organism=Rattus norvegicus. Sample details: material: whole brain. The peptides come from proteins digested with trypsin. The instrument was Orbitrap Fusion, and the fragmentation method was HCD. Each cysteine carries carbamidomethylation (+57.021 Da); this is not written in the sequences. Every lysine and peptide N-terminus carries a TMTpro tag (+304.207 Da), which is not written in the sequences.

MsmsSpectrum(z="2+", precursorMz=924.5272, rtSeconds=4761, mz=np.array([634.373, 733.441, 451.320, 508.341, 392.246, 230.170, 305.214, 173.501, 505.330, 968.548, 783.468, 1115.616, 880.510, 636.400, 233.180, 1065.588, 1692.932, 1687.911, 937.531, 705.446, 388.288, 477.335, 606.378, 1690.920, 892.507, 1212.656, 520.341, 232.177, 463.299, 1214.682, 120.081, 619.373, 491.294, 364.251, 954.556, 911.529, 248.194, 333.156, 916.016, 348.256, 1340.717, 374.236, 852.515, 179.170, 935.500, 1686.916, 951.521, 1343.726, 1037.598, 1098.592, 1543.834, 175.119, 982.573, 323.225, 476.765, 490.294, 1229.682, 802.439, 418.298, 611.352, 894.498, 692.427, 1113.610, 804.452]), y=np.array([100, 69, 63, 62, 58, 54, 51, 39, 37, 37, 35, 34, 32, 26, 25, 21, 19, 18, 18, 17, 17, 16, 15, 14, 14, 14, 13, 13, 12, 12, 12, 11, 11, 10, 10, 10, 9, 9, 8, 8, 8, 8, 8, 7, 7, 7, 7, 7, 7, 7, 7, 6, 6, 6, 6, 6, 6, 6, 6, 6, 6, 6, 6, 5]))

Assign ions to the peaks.
451.32 (y1), 508.34 (y2), 636.40 (y3), 783.47 (y4), 911.53 (y5), 968.55 (y6), 1115.62 (y7), 1214.68 (y8), 1343.73 (y9), 392.25 (b1), 505.33 (b2), 634.37 (b3), 733.44 (b4), 880.51 (b5), 937.53 (b6), 1065.59 (b7), 1212.66 (b8), 1340.72 (b9), 619.37 (y3-NH3), 894.50 (y5-NH3), 951.52 (y6-NH3), 1098.59 (y7-NH3), 364.25 (a1), 477.34 (a2), 606.38 (a3), 705.45 (a4), 852.52 (a5), 1037.60 (a7), 916.02 (precursor-NH3²⁺), 333.16 (FGQ internal), 120.08 (imm. F), 305.21 (intact tag)

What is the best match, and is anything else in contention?
* SIEVFGQFQGK: 99%